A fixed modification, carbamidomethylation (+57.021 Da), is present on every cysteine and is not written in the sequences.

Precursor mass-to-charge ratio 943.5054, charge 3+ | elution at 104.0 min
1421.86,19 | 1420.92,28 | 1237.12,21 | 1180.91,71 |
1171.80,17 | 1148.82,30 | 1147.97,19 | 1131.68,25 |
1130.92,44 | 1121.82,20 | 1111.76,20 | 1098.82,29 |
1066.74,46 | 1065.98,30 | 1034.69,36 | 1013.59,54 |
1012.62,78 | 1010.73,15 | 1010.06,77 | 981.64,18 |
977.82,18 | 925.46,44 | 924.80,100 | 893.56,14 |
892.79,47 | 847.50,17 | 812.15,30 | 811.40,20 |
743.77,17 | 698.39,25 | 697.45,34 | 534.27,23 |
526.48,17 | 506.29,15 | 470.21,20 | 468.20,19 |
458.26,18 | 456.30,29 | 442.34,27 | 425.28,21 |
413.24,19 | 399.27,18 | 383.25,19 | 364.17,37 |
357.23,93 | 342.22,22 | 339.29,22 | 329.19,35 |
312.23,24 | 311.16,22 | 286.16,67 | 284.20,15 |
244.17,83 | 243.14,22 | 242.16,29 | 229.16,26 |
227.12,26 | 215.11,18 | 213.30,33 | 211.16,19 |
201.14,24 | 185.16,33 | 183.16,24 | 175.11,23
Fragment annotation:
mz,ion
175.11,y1
244.17,y4++
697.45,y6
458.26,y8++
1012.62,y9
1111.76,y10
924.80,y16++
1065.98,y19++
1130.92,y20++
1237.12,y22++
229.16,b2
286.16,b3
357.23,b4
470.21,b5
981.64,b10
1171.80,b22++
1121.82,y20-H2O++
211.16,b2-H2O
339.29,b4-H2O
201.14,a2
442.34,a5
811.40,b8 or y14++
1013.59,y9 isotope
Plausible peptides:
1. LDGALVELGLPEHPM[+15.9949]EVPAFPLLAQR (99%)
Chemical formula: C129H206N32O37S
Calculated monoisotopic mass: 2827.4942 Da
Intensity explained: 44%
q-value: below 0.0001

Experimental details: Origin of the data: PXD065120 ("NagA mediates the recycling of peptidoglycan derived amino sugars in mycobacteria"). Organism of origin: Mycolicibacterium smegmatis. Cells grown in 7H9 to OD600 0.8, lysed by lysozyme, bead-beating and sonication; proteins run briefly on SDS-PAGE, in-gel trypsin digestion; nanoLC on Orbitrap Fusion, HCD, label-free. Recorded for this sample: material: whole cells; medium: Middlebrook 7H9; time: mid-exponential phase (OD600 0.8); genotype: wild type. Enzymatic digestion was performed using trypsin. The instrument was Orbitrap Fusion. Expect fragment mass errors of up to 0.5 m/z.